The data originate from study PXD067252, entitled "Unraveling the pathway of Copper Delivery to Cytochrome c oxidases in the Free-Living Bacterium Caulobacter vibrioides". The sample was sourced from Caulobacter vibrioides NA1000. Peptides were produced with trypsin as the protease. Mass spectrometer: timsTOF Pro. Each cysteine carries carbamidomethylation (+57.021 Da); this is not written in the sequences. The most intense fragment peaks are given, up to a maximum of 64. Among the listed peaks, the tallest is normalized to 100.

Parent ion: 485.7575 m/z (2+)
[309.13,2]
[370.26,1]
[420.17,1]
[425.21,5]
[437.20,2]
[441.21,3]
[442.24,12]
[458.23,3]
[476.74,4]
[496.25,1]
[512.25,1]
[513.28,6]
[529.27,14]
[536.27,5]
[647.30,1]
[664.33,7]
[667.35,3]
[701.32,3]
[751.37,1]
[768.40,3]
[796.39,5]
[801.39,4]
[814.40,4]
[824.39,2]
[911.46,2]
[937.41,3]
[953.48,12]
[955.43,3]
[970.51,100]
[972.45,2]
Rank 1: RLGDAPGER, probability 99%
Precursor error: +1.3 ppm
Intensity explained: 77%
Organism: Caulobacter vibrioides
Interpreted peaks:
b4-NH3 425.21
y4-NH3 441.21
b4 442.24
y4 458.23
precursor-H2O 2+ 476.74
b5-NH3 496.25
y5-NH3 512.25
b5 513.28
y5 529.27
b7 667.35
y7 701.32
a8 768.40
b8 796.39
y8 814.40
precursor 970.51
Further peaks fit a co-eluting peptide: GNHQVMMR, 2+, precursor 486.73. Ions: b3 309.13, y3 437.20, y4 536.27, y5 664.33, y6 801.39